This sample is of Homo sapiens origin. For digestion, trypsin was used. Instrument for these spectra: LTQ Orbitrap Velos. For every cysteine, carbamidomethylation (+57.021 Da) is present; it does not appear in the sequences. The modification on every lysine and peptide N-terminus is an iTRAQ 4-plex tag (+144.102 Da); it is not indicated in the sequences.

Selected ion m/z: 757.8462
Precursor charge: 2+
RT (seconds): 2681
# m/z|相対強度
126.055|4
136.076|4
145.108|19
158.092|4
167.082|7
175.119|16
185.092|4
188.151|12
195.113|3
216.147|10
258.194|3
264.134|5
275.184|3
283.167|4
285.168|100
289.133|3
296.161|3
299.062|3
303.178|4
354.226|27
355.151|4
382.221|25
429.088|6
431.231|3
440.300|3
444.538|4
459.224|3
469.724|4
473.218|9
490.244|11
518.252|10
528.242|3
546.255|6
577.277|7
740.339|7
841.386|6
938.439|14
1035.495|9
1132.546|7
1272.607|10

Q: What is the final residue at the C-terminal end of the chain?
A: R (arginine).

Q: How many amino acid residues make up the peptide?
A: 12 residues long.

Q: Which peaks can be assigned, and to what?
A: 175.119 y1 +R, 490.244 y4 +PSM, 577.277 y5 +S, 740.339 y6 +Y, 841.386 y7 +T, 469.724 y8++ +P, 1035.495 y9 +P, 518.252 y9++, 1132.546 y10 +P, 216.147 b1 +A, 158.092 y1-NH3, 289.133 y2-NH3, 473.218 y4-NH3, 285.168 b2-H3PO4, 382.221 b3-H3PO4, 188.151 a1, 355.151 a2, 167.082 internal SP-H2O, 185.092 internal SP, 195.113 internal PP, 296.161 internal PPT, 459.224 internal PPTY, 546.255 internal PPTYS, 136.076 Imm-Y, 145.108 whole tag

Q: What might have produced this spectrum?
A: AS(ph)PPPTYSPSMR
Posterior probability: 0.99
Alternative assignments: none